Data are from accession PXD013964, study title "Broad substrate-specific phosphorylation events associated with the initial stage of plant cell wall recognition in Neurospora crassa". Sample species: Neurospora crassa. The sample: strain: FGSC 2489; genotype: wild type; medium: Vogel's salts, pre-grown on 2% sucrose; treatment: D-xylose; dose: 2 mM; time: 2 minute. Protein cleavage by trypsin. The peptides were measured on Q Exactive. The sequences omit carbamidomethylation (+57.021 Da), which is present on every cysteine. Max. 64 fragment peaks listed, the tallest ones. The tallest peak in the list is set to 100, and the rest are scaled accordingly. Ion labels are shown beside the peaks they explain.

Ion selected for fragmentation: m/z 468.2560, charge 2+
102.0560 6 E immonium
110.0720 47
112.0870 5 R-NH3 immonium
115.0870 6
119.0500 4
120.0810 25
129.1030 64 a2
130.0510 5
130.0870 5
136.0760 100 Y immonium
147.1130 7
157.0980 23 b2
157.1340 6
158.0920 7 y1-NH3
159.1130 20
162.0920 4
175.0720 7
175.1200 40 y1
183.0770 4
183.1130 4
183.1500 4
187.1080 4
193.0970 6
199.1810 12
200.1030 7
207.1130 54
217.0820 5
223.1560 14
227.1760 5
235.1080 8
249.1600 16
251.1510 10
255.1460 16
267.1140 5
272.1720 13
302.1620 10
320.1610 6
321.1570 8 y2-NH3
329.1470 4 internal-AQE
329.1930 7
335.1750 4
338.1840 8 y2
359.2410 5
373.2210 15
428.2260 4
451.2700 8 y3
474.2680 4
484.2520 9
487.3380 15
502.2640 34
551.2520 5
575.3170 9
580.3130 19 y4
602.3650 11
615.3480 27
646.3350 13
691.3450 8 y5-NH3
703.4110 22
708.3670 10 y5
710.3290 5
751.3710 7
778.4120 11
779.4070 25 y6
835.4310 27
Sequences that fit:
1. GVAQEIYR (0.90)
PTMs: none
Formula: C41H66N12O13
Error: +10.9 ppm
Cleavages seen: 6 of 7
Species: Neurospora crassa